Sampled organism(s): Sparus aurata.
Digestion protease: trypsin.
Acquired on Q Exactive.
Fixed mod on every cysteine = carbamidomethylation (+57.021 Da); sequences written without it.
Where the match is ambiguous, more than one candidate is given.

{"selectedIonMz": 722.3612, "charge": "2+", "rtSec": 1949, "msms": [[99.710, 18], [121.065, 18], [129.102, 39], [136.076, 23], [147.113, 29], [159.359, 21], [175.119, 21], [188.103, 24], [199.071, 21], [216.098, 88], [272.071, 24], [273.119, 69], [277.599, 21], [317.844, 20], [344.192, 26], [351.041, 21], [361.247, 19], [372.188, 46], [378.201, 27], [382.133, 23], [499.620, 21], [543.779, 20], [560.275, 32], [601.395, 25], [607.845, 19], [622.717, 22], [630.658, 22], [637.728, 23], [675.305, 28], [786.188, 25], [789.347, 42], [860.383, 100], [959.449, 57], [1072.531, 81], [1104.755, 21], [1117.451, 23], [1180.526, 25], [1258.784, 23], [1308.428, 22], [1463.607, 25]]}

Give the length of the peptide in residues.
Length: 14 residues.

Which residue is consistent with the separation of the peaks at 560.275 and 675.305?
The gap amounts to 115.030; the matching residue is aspartate (D) at residue mass 115.027.

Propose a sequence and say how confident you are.
NTGVIVANDANAER (prob. 99%)

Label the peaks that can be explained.
175.119 -> y1, 188.103 -> a2, 199.071 -> b2-17, 216.098 -> b2, 273.119 -> b3, 344.192 -> a4, 372.188 -> b4, 560.275 -> y5, 675.305 -> y6, 789.347 -> y7, 860.383 -> y8, 959.449 -> y9, 1072.531 -> y10

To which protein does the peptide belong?
NOP2 nucleolar protein homolog (yeast) (NOP2, A0A671WIP9), residues 396 to 409.